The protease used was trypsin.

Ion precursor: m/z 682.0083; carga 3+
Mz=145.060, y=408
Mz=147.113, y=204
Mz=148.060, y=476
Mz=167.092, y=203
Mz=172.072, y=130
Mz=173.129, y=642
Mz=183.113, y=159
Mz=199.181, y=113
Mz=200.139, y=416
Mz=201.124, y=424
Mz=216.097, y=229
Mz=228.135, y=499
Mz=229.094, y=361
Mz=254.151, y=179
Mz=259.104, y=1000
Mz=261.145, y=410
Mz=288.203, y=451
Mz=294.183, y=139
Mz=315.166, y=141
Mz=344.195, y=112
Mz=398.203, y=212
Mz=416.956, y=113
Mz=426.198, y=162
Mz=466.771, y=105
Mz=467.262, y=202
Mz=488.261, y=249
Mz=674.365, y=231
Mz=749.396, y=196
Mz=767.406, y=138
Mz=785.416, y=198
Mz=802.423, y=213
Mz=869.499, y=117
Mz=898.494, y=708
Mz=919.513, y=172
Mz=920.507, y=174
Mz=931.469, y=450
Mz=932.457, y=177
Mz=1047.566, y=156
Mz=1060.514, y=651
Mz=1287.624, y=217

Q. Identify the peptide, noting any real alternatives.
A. {"SGNLASLNNLEEQSVH[+57.0215]FK": "90%"}

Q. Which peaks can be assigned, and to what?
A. 259.104 b3, 1060.514 y8, 931.469 y7, 145.060 b2, 488.261 y3, 674.365 y5, 1287.624 y10, 802.423 y6, 147.113 y1, 932.457 y7 M+1, 426.198 b5-NH3, 315.166 int. SLN, 294.183 y2